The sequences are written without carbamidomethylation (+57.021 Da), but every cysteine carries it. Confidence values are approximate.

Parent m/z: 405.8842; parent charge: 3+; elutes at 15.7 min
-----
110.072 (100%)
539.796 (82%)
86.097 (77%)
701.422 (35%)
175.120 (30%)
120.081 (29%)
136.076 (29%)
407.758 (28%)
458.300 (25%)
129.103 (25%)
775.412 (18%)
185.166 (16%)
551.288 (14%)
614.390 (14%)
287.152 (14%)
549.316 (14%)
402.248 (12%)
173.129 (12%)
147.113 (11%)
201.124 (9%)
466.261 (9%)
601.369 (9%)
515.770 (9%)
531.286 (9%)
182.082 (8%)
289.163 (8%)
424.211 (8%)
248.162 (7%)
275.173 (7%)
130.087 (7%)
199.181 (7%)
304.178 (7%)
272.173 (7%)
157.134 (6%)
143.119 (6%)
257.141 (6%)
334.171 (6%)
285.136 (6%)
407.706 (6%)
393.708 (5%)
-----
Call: HFRPEFINR - 75% / HFRPEFLNR - 25%
The sequence fits with Ile and with Leu.
Measured neutral mass: 1214.631 Da
Peak identities (best match): imm(L/I) = 86.10; imm(H) = 110.07; imm(F) = 120.08; y1 = 175.12; a2 = 257.14; b2 = 285.14; y2 = 289.16; internal FR = 304.18; b5(2+) = 334.17; y3 = 402.25; b6(2+) = 407.71; b3-NH3 = 424.21; y7(2+) = 466.26; y8-NH3(2+) = 531.29; y8(2+) = 539.80; y4 = 549.32; y6 = 775.41

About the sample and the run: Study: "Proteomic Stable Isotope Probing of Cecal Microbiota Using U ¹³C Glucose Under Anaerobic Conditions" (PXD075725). Sample details: organism: mouse cecal microbiota; treatment: 100% U-13C glucose labelling; medium: deoxygenated M9 medium with 0.3 g/L sodium thioglycolate; setting: anaerobic incubation. Proteins were proteolysed with trypsin. Tandem mass spectra were obtained on Orbitrap Fusion Lumos by means of HCD fragmentation.